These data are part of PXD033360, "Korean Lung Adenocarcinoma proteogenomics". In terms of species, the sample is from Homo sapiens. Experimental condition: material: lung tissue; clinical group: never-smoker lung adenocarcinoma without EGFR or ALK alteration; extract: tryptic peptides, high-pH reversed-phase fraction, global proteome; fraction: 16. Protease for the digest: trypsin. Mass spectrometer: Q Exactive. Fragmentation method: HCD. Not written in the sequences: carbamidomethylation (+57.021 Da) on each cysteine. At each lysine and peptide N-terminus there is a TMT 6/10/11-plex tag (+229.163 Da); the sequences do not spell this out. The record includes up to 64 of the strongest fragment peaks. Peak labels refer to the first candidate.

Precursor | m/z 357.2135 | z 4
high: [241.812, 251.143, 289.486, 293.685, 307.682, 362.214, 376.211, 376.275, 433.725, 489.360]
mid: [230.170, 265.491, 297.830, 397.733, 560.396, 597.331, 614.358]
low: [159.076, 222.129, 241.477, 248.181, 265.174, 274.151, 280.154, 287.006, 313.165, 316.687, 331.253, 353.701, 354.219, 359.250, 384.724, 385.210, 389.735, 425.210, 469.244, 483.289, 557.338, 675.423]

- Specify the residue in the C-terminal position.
  K, that is, lysine.

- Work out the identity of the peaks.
  - 376.275: y1
- 489.360: y2
- 560.396: y3
- 675.423: y4
- 557.338: b4
- 614.358: b5
- 307.682: b5(2+)
- 376.211: b6(2+)
- 251.143: b6(3+)
- 433.725: b7(2+)
- 289.486: b7(3+)
- 469.244: b8(2+)
- 313.165: b8(3+)
- 359.250: y1-NH3
- 483.289: b3-NH3
- 597.331: b5-NH3
- 425.210: b7-NH3(2+)
- 230.170: cleaved tag

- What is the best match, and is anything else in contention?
  1. RGGGGHDALK	0.99

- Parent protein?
  Fibrillin-1 (FBN1, P35555), residues 45 to 54.

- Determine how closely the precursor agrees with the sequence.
  The deviation from the calculated m/z of 357.2136 is -0.3 ppm.

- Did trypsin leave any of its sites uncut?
  Yes, 1; the enzyme did not cut after R1.